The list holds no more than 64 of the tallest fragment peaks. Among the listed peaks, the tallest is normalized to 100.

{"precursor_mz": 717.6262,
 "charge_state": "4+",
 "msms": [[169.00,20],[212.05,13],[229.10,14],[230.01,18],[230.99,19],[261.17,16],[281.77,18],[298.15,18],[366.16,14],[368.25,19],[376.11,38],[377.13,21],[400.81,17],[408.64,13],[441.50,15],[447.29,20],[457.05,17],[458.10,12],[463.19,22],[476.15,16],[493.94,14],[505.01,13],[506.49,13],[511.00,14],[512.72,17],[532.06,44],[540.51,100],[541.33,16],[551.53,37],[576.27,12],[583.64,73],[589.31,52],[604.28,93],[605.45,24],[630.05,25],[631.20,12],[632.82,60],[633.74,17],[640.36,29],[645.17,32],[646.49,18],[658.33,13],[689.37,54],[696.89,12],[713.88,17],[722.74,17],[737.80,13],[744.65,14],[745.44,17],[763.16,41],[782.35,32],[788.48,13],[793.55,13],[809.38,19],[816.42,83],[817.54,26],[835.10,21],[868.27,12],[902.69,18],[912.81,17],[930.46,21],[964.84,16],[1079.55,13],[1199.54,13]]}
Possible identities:
- (tmt)-INFLVNNGGGQFLSPAEHIS(ph)SK(tmt) [80%]
- (tmt)-INFLVNNGGGQFLSPAEHISS(ph)K(tmt) [20%]
Positional isomers that this scan does not fully resolve.
Protein: Peroxisomal trans-2-enoyl-CoA reductase (PECR, Q9BY49); Protein positions: 101-122; Precursor neutral mass: 2866.476 Da
Peak labels, assuming the first: y1+ at 376.11; y2+ at 463.19; y8-H3PO4++ or y7++ at 540.51; y12+++ at 551.53; a3+ at 576.27; y9-H3PO4++ or y14-H2O+++ at 583.64; y8++ at 589.31; b3+ at 604.28; b3+ isotope at 605.45; y9++ at 632.82; y10++ or a4+ at 689.37; y11-H3PO4++ at 713.88; y11++ at 763.16; y5-H3PO4+ at 782.35; a5+ at 788.48; b13-H2O++ at 793.55; b5+ at 816.42; b5+ isotope at 817.54; y14-H3PO4++ at 835.10; y15++ at 912.81; b6+ at 930.46; y8-H3PO4+ at 1079.55

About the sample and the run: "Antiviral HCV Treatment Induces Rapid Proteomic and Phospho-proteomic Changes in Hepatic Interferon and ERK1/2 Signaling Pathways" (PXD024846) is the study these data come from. Derived from Homo sapiens. The study asks how the liver proteome and phosphoproteome change when chronic hepatitis C is treated with direct-acting antivirals. Paired liver biopsies from 8 patients, taken before and immediately after treatment, were TMT-labelled and analysed for global proteins and phosphopeptides. Lysates reduced, alkylated, methanol/chloroform precipitated, LysC/trypsin digested, TMT10plex labelled, pooled; Fe-NTA phosphopeptide enrichment; nanoLC C18 Orbitrap, SPS-MS3 (HCD) and a second HCD-MS2 ion-trap analysis. The sample: material: liver biopsy; clinical group: chronic hepatitis C virus infection; treatment: before and after direct-acting antiviral therapy mixed in TMT plex. The instrument used was Orbitrap Fusion. Fragments were measured at unit resolution, so match them within 0.5 m/z.